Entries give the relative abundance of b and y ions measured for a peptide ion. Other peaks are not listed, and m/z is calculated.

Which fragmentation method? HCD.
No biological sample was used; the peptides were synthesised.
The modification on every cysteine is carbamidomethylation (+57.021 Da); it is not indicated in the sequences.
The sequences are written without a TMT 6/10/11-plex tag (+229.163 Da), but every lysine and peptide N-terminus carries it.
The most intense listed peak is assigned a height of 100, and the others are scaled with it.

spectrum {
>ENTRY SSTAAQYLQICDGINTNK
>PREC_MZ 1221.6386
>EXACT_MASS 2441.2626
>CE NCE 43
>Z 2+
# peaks
mz 317.202 intens 31 <b1>
mz 376.276 intens 45 <y1>
mz 404.234 intens 39 <b2>
mz 490.319 intens 36 <y2>
mz 505.282 intens 67 <b3>
mz 576.319 intens 100 <b4>
mz 591.366 intens 27 <y3>
mz 647.356 intens 84 <b5>
mz 705.409 intens 29 <y4>
mz 775.415 intens 97 <b6>
mz 818.493 intens 5 <y5>
mz 875.515 intens 31 <y6>
mz 938.478 intens 49 <b7>
mz 990.542 intens 6 <y7>
mz 1051.562 intens 20 <b8>
mz 1150.572 intens 8 <y8>
mz 1179.621 intens 12 <b9>
mz 1263.656 intens 5 <y9>
mz 1292.705 intens 4 <b10>
}

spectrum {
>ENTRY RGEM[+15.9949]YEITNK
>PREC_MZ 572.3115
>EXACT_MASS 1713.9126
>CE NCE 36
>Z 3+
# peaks
mz 193.639 intens 3 <b1++>
mz 222.150 intens 2 <b2++>
mz 245.663 intens 2 <y2++>
mz 286.671 intens 16 <b3++>
mz 296.187 intens 6 <y3++>
mz 352.729 intens 1 <y4++>
mz 360.189 intens 9 <b4++>
mz 376.276 intens 30 <y1>
mz 386.271 intens 3 <b1>
mz 441.721 intens 5 <b5++>
mz 490.319 intens 57 <y2>
mz 506.242 intens 51 <b6++>
mz 562.784 intens 11 <b7++>
mz 591.366 intens 100 <y3>
mz 613.308 intens 4 <b8++>
mz 670.329 intens 2 <b9++>
mz 704.450 intens 34 <y4>
mz 719.371 intens 2 <b4>
mz 833.493 intens 9 <y5>
mz 882.434 intens 1 <b5>
mz 996.556 intens 4 <y6>
mz 1011.477 intens 9 <b6>
mz 1124.561 intens 2 <b7>
}

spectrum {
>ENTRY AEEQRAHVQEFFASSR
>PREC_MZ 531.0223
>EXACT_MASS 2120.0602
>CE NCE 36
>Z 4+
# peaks
mz 175.119 intens 24 <y1>
mz 262.151 intens 5 <y2>
mz 284.148 intens 2 <y5++>
mz 301.207 intens 4 <b1>
mz 349.183 intens 23 <y3>
mz 351.188 intens 10 <b7+++>
mz 403.200 intens 2 <y10+++>
mz 420.220 intens 56 <y4>
mz 422.230 intens 9 <b5++>
mz 426.897 intens 20 <b9+++>
mz 430.250 intens 6 <b2>
mz 457.748 intens 7 <b6++>
mz 469.911 intens 19 <b10+++>
mz 526.278 intens 100 <b7++>
mz 559.292 intens 12 <b3>
mz 567.289 intens 61 <y5>
mz 575.812 intens 49 <b8++>
mz 639.841 intens 27 <b9++>
mz 687.351 intens 3 <b4>
mz 704.363 intens 45 <b10++>
mz 714.357 intens 27 <y6>
mz 777.897 intens 12 <b11++>
mz 843.400 intens 20 <y7>
mz 971.458 intens 4 <y8>
mz 1051.548 intens 2 <b7>
}

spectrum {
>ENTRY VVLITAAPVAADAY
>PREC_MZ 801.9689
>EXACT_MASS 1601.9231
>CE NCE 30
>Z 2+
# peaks
mz 182.081 intens 8 <y1>
mz 253.118 intens 7 <y2>
mz 329.239 intens 4 <b1>
mz 368.145 intens 2 <y3>
mz 428.307 intens 6 <b2>
mz 510.219 intens 2 <y5>
mz 541.391 intens 13 <b3>
mz 654.475 intens 20 <b4>
mz 706.341 intens 8 <y7>
mz 755.523 intens 15 <b5>
mz 777.378 intens 1 <y8>
mz 826.560 intens 27 <b6>
mz 897.597 intens 100 <b7>
mz 1093.718 intens 5 <b9>
mz 1164.755 intens 2 <b10>
}